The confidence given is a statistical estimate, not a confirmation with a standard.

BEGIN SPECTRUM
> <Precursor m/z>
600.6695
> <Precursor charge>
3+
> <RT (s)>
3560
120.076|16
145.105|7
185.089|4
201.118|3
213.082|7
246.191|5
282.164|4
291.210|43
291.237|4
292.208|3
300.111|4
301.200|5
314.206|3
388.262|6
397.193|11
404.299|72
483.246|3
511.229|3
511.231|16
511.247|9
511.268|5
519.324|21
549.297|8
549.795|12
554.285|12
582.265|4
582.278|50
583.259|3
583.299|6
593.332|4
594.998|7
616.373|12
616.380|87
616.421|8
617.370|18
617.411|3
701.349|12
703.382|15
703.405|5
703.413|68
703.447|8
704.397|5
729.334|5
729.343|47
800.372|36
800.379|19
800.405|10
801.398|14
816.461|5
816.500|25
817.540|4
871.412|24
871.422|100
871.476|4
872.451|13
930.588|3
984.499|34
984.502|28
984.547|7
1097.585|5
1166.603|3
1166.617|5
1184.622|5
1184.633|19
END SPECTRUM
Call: [+144.1021]-HDNAFAALLSPDIK[+144.1021] 99%
Elemental formula: C76[13C]6H130N20[15N]2O23
Theoretical neutral mass: 1798.9821 Da
Explained intensity: 63%
Backbone bonds with an ion: 13 of 13
Observed mass: 1798.987 Da
Peaks accounted for: b1 (282.164), y1 (291.210), internal-LLS (314.206), b2 (397.193), y2 (404.299), a3 (483.246), b3 (511.231), y3 (519.324), b9(2+) (549.297), b4 (582.278), prec-NH3(3+) (594.998), y4 (616.380), a5 (701.349), y5 (703.413), b5 (729.343), b6 (800.379), y6 (816.500), b7 (871.422), b8 (984.502), b9 (1097.585), b10-H2O (1166.603), b10 (1184.622)

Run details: Species: Arabidopsis thaliana. Sample details: material: root; fraction: SCX fraction 48. Peptides were generated by digestion with trypsin. Instrument: TripleTOF 5600.